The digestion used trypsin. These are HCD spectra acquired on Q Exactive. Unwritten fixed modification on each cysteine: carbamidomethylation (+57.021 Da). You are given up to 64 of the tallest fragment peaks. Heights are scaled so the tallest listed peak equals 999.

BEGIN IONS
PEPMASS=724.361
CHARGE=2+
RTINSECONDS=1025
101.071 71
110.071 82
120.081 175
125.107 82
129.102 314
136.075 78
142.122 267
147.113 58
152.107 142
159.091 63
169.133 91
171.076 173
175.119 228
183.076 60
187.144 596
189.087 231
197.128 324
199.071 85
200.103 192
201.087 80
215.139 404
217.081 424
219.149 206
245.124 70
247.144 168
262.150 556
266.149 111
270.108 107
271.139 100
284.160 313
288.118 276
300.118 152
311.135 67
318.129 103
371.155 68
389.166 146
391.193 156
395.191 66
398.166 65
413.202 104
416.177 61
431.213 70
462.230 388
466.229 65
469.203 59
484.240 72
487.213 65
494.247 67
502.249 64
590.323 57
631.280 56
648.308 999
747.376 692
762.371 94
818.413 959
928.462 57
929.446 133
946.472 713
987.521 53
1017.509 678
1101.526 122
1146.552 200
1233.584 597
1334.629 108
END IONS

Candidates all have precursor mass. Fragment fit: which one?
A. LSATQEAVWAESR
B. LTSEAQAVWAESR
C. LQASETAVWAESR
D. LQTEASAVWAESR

The answer is LTSEAQAVWAESR, option B.

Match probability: 99%
Peaks accounted for: 175.119 = y1; 262.150 = y2; 391.193 = y3; 462.230 = y4; 648.308 = y5; 747.376 = y6; 818.413 = y7; 946.472 = y8; 1017.509 = y9; 1146.552 = y10; 1233.584 = y11; 1334.629 = y12; 215.139 = b2; 431.213 = b4; 502.249 = b5; 245.124 = y2-NH3; 631.280 = y5-NH3; 928.462 = y8-H2O; 929.446 = y8-NH3; 197.128 = b2-H2O; 284.160 = b3-H2O; 413.202 = b4-H2O; 484.240 = b5-H2O; 187.144 = a2; 171.076 = TS-H2O internal; 183.076 = EA-H2O internal; 189.087 = TS internal; 199.071 = SE-H2O internal; 200.103 = AQ internal; 201.087 = EA internal; 217.081 = SE internal; 270.108 = SEA-H2O internal; 271.139 = AQA internal; 288.118 = SEA internal; 300.118 = TSE-H2O internal; 318.129 = TSE internal; 389.166 = TSEA internal; 416.177 = SEAQ internal; 101.071 = imm. Q; 159.091 = imm. W